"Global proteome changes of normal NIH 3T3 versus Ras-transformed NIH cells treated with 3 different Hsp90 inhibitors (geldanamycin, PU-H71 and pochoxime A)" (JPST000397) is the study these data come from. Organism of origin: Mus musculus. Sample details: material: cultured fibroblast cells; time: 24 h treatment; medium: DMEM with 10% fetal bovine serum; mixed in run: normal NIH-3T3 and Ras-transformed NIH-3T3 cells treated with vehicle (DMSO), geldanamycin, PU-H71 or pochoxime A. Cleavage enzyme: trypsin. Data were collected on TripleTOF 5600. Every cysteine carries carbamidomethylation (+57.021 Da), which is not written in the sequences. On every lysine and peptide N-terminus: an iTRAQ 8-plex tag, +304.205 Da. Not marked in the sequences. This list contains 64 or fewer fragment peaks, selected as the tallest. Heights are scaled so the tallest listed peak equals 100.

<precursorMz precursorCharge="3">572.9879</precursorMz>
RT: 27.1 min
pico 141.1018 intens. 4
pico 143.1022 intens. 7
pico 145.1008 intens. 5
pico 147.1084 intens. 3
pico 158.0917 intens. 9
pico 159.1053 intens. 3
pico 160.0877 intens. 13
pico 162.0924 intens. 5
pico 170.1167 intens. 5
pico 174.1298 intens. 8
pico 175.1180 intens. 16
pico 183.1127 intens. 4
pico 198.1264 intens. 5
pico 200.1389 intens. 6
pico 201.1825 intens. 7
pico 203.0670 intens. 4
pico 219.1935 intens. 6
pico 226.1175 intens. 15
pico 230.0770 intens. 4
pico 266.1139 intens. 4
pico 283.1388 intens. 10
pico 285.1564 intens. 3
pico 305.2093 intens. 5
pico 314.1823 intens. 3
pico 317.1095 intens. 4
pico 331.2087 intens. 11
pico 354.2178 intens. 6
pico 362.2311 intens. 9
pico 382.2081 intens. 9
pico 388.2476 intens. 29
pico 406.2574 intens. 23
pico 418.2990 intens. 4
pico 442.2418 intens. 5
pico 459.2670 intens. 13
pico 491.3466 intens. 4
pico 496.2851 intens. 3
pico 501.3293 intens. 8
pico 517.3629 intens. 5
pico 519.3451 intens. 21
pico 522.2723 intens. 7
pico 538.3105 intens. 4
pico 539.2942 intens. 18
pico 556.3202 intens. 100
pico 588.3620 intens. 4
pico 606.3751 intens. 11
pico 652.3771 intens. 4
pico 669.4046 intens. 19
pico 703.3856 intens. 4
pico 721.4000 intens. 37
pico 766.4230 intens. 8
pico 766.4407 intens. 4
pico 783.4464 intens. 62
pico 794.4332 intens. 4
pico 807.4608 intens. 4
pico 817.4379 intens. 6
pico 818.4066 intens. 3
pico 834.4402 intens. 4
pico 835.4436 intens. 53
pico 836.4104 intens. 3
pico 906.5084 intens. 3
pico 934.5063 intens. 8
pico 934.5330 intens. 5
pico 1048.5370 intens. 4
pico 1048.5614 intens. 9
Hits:
1. TLSDNVNLPQGVR: 99%
PTMs: only the fixed ones; Error: -3.2 ppm; Explained intensity: 73%; Cleavages seen: 11 of 12; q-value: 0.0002; Organism: Mus musculus; Order not shown by the fragments: G11-V12
Assignments: 158.0917 [y1-17], 175.1180 [y1], 203.0670 [SD internal], 226.1175 [PQ internal], 230.0770 [DN internal], 283.1388 [PQG internal], 285.1564 [QGV internal], 314.1823 [y3-17], 317.1095 [SDN internal], 331.2087 [y3], 382.2081 [PQGV internal], 406.2574 [b1], 442.2418 [y4-17], 459.2670 [y4], 491.3466 [a2], 501.3293 [b2-18], 519.3451 [b2], 539.2942 [y5-17], 556.3202 [y5], 588.3620 [b3-18], 606.3751 [b3], 652.3771 [y6-17], 669.4046 [y6], 703.3856 [b4-18], 721.4000 [b4], 766.4230 [y7-17], 783.4464 [y7], 817.4379 [b5-18], 818.4066 [b5-17], 835.4436 [b5], 934.5063 [b6], 1048.5614 [b7]